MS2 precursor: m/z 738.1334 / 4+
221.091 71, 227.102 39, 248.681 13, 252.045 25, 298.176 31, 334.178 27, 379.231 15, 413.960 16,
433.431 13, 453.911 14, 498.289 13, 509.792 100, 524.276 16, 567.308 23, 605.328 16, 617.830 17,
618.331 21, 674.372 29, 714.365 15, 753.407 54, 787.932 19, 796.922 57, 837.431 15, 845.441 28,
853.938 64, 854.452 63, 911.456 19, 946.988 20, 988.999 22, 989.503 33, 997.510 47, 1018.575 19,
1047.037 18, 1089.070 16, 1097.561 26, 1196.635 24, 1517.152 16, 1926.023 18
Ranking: {"GYLPEPVTVTWNSGTLTN(+0.98)GVRTFPSVR": 0.99}
Molecular formula: C133H205N35O41 | Theoretical neutral mass: 2948.5032 Da | Precursor error: +0.4 ppm | Share of listed intensity explained: 69% | Bonds covered: 13 of 26 | Neutral mass: 2948.504 Da | Order taken from the database: G1-Y2, P4-V7, G14-T15, G19-R27
What each peak is: 221.091: b2, 227.102: internal-PE, 298.176: internal-PVT, 334.178: b3, 498.289: internal-PVTVT, 509.792: y9++, 567.308: y10++, 617.830: y11++, 618.331: y11++ 13C, 674.372: y12++, 753.407: y14++, 796.922: y15++, 845.441: y16-NH3++, 853.938: y16++, 946.988: y17++, 988.999: y18-NH3++, 989.503: y18-NH3++ 13C, 997.510: y18++, 1018.575: y9, 1047.037: y19++, 1097.561: y20++

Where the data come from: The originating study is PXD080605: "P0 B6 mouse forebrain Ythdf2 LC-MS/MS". organism=Mus musculus. Forebrain lysate co-immunoprecipitated with Ythdf2 antibody or IgG on Protein A/G Dynabeads; SDS-PAGE, in-gel reduction, alkylation and trypsin/Lys-C digestion; C18 cleanup; nanoLC (PepMap C18, 50 cm) on a Q Exactive Plus. Recorded for this sample: strain: C57BL/6; material: forebrain; time: postnatal day 0; genotype: Mettl14 conditional knockout (Nestin-Cre); treatment: IgG control pull-down; extract: co-immunoprecipitation, in-gel digest. The peptides result from digestion with trypsin. The instrument was Q Exactive Plus, and the fragmentation method was HCD.